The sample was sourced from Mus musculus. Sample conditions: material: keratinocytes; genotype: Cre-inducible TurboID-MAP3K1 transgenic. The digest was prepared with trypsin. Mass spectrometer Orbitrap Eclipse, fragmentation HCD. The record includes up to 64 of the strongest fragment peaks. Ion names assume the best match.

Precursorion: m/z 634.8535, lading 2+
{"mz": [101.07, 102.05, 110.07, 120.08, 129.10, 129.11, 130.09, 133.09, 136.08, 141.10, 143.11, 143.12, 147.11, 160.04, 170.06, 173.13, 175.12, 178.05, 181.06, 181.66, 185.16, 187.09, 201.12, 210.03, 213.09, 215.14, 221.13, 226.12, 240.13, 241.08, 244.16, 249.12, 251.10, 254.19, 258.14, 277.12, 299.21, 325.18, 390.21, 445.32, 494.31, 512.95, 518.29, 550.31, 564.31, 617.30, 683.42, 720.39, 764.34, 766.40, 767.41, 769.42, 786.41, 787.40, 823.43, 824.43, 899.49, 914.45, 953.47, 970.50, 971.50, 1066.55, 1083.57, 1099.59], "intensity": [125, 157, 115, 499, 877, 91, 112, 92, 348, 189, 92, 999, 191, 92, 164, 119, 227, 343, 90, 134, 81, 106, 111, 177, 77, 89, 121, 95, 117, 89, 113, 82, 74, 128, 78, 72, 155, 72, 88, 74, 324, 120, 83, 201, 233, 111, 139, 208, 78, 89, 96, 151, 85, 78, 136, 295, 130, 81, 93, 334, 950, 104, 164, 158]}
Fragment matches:
120.08: imm F
129.10: y1-H2O
130.09: y1-NH3
143.12: a1
147.11: y1
240.13: int. LGS-H2O
258.14: int. LGS
299.21: b2
518.29: y6
766.40: y8
823.43: y9
953.47: y10-NH3
970.50: y10
Likeliest peptide: (+57.02)-LKFGTFGGLGSK 30% or LK(+57.02)FGTFGGLGSK 10%
Neutral mass: 1267.692 Da